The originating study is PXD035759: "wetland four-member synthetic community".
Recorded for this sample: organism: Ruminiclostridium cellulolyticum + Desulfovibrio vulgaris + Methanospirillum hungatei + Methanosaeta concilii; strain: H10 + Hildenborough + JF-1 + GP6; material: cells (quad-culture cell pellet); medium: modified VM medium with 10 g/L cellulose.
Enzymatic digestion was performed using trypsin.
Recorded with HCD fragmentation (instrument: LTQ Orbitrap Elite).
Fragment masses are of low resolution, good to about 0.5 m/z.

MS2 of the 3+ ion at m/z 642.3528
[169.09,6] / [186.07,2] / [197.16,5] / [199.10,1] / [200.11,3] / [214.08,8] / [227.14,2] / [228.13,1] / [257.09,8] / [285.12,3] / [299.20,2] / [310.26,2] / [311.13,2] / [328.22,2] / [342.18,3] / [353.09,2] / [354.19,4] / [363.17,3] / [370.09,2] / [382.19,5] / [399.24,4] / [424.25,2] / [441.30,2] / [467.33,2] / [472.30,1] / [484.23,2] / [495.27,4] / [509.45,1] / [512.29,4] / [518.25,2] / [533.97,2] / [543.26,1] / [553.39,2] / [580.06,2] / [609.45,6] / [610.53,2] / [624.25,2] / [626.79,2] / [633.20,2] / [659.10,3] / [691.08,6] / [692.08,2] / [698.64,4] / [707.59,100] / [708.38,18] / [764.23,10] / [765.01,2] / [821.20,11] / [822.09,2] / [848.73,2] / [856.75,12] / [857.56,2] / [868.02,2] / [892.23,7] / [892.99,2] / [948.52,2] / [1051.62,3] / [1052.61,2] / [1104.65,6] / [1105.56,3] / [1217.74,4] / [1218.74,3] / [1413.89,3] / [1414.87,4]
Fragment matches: 186.07 = a3, 214.08 = b3, 285.12 = b4, 363.17 = y3, 382.19 = b5-NH3, 399.24 = b5, 495.27 = b6-NH3, 512.29 = b6, 659.10 = y12(2+), 707.59 = y13(2+), 764.23 = y14(2+), 821.20 = y15(2+), 856.75 = y16(2+), 892.23 = y17(2+), 948.52 = y8, 1104.65 = y10, 1105.56 = y10 M+1, 1217.74 = y11, 1218.74 = y11 M+1, 1413.89 = y13
Candidate peptides:
1) AAAANIPVIGVNTRVDSEK: 99%
Modified residues: none; Bonds covered: 10 of 18; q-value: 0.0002; From protein: Periplasmic binding protein/LacI transcriptional regulator (Ccel_1642, B8I2K0); Taxon: Ruminiclostridium cellulolyticum; Observed mass: 1924.037 Da; Order not shown by the fragments: G10-V11, N12-D16, S17-K19